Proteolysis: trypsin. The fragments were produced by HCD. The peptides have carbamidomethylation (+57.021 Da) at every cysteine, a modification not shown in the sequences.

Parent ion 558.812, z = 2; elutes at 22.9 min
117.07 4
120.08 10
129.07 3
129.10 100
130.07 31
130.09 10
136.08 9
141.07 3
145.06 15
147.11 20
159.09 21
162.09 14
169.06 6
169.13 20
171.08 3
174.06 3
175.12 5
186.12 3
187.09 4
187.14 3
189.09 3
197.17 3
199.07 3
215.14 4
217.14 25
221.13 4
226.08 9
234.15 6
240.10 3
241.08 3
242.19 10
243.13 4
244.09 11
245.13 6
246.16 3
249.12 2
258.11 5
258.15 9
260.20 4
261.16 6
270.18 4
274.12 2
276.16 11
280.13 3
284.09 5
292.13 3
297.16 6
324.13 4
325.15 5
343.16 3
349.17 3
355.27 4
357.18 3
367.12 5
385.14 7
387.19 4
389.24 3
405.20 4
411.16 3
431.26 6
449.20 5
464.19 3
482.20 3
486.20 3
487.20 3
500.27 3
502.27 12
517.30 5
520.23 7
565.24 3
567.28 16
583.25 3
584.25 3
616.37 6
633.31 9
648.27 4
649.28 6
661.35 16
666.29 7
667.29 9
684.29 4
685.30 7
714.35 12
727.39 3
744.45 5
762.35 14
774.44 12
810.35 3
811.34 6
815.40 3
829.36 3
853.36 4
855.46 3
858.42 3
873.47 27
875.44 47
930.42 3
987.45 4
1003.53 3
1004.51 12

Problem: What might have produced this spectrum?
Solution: LKLEIDEEK, probability 98%

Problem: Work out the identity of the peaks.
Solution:
129.10,y1-H2O
130.09,y1-NH3
147.11,y1
234.15,b4-NH3++
242.19,b2
258.15,y2-H2O
276.16,y2
355.27,b3
387.19,y3-H2O
405.20,y3
487.20,int. EIDE
502.27,y8++
520.23,y4
633.31,y5
762.35,y6
875.44,y7
1003.53,y8

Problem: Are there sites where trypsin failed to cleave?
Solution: 1, located after K2.

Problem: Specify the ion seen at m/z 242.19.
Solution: You are looking at b2 at m/z 242.19, which corresponds to the first 2 residues (LK), charge 1+.

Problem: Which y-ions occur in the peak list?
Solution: y1, y2, y3, y4, y5, y6, y7 and y8.